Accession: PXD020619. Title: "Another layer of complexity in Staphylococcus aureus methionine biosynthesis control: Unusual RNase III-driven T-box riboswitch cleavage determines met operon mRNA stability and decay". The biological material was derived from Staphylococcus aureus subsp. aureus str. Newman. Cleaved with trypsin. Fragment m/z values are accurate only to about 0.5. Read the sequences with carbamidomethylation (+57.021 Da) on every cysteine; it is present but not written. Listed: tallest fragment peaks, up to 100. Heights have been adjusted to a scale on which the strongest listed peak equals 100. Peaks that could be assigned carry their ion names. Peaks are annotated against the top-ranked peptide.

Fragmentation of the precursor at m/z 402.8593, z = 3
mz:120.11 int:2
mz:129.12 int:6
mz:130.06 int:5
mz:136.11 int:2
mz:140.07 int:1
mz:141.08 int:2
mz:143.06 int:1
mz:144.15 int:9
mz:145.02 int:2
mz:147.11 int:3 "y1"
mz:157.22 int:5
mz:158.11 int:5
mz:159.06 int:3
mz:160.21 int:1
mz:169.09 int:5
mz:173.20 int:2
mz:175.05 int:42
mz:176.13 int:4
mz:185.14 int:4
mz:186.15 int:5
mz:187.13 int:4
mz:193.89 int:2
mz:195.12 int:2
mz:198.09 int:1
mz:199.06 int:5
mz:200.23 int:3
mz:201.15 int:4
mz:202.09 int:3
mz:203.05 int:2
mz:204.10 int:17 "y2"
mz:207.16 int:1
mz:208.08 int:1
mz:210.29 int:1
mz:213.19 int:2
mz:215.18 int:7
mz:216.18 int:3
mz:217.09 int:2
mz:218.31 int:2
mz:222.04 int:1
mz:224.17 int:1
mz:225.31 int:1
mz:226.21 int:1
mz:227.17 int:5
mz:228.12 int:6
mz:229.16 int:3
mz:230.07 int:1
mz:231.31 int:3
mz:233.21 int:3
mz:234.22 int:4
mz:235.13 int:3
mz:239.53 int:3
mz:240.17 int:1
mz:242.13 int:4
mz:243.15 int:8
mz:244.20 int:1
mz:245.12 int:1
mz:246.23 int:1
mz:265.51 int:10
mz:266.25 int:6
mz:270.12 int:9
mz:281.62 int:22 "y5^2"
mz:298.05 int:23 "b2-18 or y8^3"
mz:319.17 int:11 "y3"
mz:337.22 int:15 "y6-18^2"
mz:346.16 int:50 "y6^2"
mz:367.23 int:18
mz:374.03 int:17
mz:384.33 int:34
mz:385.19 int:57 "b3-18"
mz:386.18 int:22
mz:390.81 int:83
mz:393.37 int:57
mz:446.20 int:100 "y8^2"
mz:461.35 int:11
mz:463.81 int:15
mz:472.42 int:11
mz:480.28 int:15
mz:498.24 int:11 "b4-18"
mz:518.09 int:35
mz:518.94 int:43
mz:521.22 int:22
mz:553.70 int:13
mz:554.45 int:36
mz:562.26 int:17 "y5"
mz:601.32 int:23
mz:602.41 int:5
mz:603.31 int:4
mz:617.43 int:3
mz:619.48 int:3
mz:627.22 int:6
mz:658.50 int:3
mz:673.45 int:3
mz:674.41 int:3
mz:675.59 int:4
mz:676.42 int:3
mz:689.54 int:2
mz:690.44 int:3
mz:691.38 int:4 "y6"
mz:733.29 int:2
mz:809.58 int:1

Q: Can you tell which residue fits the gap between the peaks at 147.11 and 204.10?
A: Taking the difference yields 56.99, in agreement with glycine (G), residue mass 57.02.

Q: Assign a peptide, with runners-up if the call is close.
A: EWSLEKDDGK (99%)

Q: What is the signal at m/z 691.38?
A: m/z 691.38 is y6: the last 6 residues (EKDDGK), charge 1+.

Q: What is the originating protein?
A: Uncharacterized protein (NWMN_0364, A0A0H3K685), residues 149 to 158.

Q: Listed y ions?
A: y1, y2, y3, y5, y6 and y8.